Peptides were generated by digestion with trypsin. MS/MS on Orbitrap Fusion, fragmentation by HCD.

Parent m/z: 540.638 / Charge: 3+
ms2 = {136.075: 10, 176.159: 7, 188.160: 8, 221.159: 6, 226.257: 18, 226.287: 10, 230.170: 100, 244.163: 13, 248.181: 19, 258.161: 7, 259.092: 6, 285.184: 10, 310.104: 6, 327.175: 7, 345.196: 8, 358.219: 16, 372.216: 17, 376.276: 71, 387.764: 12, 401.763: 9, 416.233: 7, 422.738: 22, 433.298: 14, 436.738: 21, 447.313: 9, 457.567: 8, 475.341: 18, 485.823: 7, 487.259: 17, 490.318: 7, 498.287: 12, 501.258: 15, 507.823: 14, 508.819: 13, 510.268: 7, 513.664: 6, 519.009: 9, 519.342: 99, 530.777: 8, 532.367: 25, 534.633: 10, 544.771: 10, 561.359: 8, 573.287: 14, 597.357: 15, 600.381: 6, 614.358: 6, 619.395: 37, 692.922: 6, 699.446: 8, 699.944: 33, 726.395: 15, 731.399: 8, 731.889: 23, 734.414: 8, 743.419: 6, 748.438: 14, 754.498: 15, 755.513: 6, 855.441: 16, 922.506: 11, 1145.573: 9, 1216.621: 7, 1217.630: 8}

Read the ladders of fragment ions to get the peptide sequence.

Precursor m/z = 540.638, charge = 3+, neutral mass = 1618.892 Da.

We read the y series from the C-terminus, starting from water plus a proton (19.018):
y1 376.276: +357.258 = K(+229.16)
y2 475.341: +99.065 = V
y3 532.367: +57.026 = G
y4 619.395: +87.028 = S
y5 748.438: +129.043 = E
The last y ion falls 871.46 short of MH+, which corresponds to a gap of unknown composition

For the b series, read from the N-terminus and start from a proton (1.007):
b? 743.419: +742.412 = a gap of unknown composition
b? 1145.573: +402.154 = a gap of unknown composition
(MH+ - H2O) less the final b ion: 456.32 = tentatively K(+229.16) + V, order unknown

Given the precursor mass, the b ion at 743.419 and the y ion at 748.438 break bonds that are 129.05 apart: E

From these steps alone: (742.412 Da)EESGVK(+229.16).

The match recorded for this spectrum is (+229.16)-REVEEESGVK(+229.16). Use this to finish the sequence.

- (+229.16)-REVE: calculated 742.418, observed 742.412
The whole peptide comes to 1618.893 Da, against 1618.892 measured.

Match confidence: 99%
Fragment ions: 376.276 y1, 475.341 y2, 532.367 y3, 619.395 y4, 748.438 y5, 258.161 b2^2, 743.419 b4, 372.216 b4^2, 436.738 b5^2, 501.258 b6^2, 544.771 b7^2, 1145.573 b8, 573.287 b8^2, 731.399 y5-17, 1216.621 y9-18, 498.287 b2-17, 597.357 b3-17, 726.395 b4-17, 855.441 b5-17, 534.633 precursor-18^3, 230.170 cleaved tag, 1217.630 y9-18+i